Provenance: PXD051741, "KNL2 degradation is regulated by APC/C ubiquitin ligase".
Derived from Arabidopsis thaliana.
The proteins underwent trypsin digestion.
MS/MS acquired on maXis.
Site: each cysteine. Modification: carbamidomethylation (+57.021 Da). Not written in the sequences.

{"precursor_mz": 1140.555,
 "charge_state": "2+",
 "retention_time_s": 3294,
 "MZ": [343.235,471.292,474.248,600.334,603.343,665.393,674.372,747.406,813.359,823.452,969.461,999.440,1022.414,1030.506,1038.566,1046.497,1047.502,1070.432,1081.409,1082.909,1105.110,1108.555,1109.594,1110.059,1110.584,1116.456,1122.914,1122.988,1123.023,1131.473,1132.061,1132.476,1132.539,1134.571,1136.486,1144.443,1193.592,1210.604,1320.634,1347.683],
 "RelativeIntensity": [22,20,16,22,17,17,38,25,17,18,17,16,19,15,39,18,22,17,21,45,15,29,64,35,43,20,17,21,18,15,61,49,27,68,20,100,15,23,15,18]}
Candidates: {"SVEEASNAM(ox)SLDGIIFEGAPVK": "90%"}
PTMs: oxidation on M9 | Calculated monoisotopic mass: 2279.0991 Da | Bonds covered: 6 of 21 | Order not shown by the fragments: S1-V2, E3-S10, L11-I15, G18-A19, P20-K22
Assigned peaks: y3 +PVK at 343.235; y5 +GA at 471.292; y6 +E at 600.334; y7 +F at 747.406; y20 2+ at 1047.502; b10 at 1022.414; precursor-CH4SO 2+ at 1108.555; precursor-NH3 2+ at 1132.061